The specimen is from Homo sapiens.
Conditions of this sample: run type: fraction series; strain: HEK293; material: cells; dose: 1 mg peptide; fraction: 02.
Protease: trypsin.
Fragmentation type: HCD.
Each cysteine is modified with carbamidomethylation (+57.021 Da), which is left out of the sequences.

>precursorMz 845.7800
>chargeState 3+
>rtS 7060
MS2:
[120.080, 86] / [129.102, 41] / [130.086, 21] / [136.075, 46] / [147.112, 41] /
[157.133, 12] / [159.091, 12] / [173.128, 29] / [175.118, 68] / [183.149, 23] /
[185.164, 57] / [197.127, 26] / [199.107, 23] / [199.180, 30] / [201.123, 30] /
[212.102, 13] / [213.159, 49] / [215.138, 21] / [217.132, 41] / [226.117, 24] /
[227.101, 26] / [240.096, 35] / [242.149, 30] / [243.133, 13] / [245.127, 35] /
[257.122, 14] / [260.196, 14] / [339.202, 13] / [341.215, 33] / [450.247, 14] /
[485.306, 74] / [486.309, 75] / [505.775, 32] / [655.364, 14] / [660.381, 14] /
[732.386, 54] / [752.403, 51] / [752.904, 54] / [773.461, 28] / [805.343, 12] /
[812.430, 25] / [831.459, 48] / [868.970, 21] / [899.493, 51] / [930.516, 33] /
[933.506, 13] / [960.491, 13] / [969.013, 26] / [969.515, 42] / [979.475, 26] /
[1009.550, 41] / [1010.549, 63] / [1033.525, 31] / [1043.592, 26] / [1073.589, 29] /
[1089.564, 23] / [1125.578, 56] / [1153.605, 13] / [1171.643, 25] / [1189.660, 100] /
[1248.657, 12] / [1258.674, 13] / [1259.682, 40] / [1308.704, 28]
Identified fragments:
mz,ion
147.112,y1 +K
260.196,y2 +I
732.386,y7
831.459,y8 +V
930.516,y9 +V
1043.592,y10 +L
1171.643,y11 +Q
1308.704,y12 +H
812.430,y15++ +DSI
868.970,y16++ +I
933.506,y17++ +E
969.013,y18++ +A
1033.525,y19++ +E
213.159,b2 +VL
341.215,b3 +Q
129.102,y1-H2O
130.086,y1-NH3
243.133,y4-H2O++
960.491,y18-NH3++
185.164,a2
969.515,y18++ isotope
Proposed sequence: VLQQEAEIDSIHQLVVGATENIK picked at isotope +1
Probability correct: 60%
Also possible: VLQQ[Deamidated]EAEIDSIHQLVVGATENIK (confidence 25%)
A deamidated peptide is hard to tell from a heavier isotope of the unmodified one.
Organism: Homo sapiens; Observed mass: 2534.318 Da (M+1 peak)